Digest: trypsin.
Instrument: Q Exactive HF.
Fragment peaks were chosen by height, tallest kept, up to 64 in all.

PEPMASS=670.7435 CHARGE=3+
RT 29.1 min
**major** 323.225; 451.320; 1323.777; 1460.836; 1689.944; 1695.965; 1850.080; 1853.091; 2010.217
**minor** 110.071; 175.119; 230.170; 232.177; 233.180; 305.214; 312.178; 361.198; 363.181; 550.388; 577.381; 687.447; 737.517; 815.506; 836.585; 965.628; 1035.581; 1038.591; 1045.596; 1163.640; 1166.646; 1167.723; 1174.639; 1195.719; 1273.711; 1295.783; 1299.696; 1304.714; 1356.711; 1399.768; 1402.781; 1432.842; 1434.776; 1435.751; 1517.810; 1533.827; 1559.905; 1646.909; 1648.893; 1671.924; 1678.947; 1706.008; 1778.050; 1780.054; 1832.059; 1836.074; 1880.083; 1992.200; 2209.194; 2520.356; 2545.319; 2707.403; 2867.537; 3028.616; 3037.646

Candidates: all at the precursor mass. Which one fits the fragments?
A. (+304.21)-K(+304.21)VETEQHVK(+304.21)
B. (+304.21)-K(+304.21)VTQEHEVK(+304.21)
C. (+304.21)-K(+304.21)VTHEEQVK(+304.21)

(+304.21)-K(+304.21)VETEQHVK(+304.21), candidate A.

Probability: 99%
Marked peaks:
ion	m/z
parent	2010.217
b6	1323.777
y1	451.320
b7	1460.836
y2	550.388
b5	1195.719
y3	687.447
imm H	110.071
a7	1432.842
b8	1559.905
y8	1273.711
b3	965.628
y7	1174.639
b1	737.517
a6	1295.783
cleaved tag	305.214
y6	1045.596
b2	836.585
a5	1167.723
y4	815.506